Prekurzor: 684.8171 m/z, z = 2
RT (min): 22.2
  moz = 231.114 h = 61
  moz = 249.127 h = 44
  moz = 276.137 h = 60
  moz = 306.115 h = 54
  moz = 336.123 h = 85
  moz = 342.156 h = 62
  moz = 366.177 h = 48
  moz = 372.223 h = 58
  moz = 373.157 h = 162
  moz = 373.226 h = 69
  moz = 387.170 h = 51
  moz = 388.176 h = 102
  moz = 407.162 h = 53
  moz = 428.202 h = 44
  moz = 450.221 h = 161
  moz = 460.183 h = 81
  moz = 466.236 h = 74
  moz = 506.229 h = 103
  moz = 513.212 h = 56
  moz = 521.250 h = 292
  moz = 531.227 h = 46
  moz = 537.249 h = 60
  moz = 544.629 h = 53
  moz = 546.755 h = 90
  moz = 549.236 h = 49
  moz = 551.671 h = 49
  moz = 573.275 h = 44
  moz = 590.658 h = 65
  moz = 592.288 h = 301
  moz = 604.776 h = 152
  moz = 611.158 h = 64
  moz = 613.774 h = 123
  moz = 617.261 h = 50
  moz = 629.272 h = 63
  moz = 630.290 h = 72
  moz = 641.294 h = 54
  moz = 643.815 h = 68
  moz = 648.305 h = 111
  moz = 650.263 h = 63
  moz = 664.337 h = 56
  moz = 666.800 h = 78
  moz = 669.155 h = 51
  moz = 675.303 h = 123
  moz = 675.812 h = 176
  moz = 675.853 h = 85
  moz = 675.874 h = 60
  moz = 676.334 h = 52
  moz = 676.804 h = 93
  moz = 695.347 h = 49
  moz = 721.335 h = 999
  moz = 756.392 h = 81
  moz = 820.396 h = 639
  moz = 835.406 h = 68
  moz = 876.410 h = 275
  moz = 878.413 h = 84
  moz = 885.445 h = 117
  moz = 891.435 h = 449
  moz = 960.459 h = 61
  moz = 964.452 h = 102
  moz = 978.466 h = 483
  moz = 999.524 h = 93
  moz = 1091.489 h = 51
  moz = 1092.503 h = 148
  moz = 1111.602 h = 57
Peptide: AATM[Oxidation]SAVEAATC[Propionamide]R, probability 99%
Mods: oxidation on M4 and propionamide on C12; Precursor mass error: +1.7 ppm; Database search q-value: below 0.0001; Source protein: Pyrroline-5-carboxylate reductase 3 (PYCR3, Q53H96); Location: 255-267; Taxon: Homo sapiens; Neutral mass: 1367.620 Da
Assigned peaks:
306.115 int. M[Oxidation]SA
336.123 int. TM[Oxidation]S
373.157 b4-H2O
407.162 int. ATM[Oxidation]S
450.221 y3
460.183 b5-H2O
521.250 y4
531.227 b6-H2O
549.236 b6
592.288 y5
604.776 y11-H2O++
613.774 y11++
630.290 b7-H2O
648.305 b7
675.812 prec-H2O++
721.335 y6
820.396 y7
891.435 y8
960.459 y9-H2O
978.466 y9

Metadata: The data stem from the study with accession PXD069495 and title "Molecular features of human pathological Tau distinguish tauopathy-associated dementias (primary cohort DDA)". This one is from Homo sapiens. Digestion was done with trypsin. Mass spectrometer used: timsTOF Pro.